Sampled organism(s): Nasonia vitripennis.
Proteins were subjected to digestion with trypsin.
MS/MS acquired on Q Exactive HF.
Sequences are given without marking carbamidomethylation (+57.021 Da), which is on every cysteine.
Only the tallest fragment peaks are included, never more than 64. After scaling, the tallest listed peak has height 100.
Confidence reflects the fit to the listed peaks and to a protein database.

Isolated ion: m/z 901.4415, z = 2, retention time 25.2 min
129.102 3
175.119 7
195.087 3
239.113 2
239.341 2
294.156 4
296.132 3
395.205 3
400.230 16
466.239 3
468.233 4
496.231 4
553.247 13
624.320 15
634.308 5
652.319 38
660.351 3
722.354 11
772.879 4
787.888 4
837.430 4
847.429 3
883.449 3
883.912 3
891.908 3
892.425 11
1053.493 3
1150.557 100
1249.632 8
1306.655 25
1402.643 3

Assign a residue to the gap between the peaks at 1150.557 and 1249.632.
Between the peaks lies a gap of 99.075, matching valine (V), for which the residue mass is 99.068.

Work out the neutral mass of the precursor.
1800.868 Da, i.e. (m/z − 1.00728) × 2.

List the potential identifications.
WATHGVPSEVNSHPQR [0.99]

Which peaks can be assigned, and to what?
175.119 y1 | 195.087 int HG | 239.113 int TH | 294.156 int HGV | 296.132 int THG | 395.205 int THGV | 400.230 y3 | 468.233 a4 | 496.231 b4 | 553.247 b5 | 624.320 y5 | 634.308 b6-18 | 652.319 b6 | 722.354 y13^2 | 772.879 y14^2 | 837.430 y7 | 892.425 parent-18^2 | 1053.493 y9 | 1150.557 y10 | 1249.632 y11 | 1306.655 y12 | 1402.643 b13

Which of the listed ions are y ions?
y1, y3, y5, y7, y9, y10, y11, y12, y13 and y14.

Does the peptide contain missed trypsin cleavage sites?
No site was missed.